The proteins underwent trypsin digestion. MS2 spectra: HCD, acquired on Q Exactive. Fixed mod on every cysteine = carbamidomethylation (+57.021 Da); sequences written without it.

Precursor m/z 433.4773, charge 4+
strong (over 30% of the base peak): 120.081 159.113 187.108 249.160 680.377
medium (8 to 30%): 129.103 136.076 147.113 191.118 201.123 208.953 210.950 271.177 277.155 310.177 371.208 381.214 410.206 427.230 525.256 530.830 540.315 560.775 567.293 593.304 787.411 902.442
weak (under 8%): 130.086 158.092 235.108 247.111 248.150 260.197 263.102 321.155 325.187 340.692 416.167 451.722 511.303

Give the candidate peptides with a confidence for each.
KSPNLAAFDFEHNIK (prob. 99%)

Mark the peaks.
120.081 = F immonium, 129.103 = y1-H2O, 130.086 = y1-NH3, 147.113 = y1, 260.197 = y2, 325.187 = int PNL, 410.206 = b4-NH3, 427.230 = b4, 451.722 = y7++, 511.303 = y4, 525.256 = y8++, 540.315 = b5, 560.775 = y9++, 787.411 = y6, 902.442 = y7

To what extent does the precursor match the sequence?
Theory gives m/z 433.4770; the error is then +0.8 ppm.

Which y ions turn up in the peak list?
y1, y2, y4, y6, y7, y8 and y9.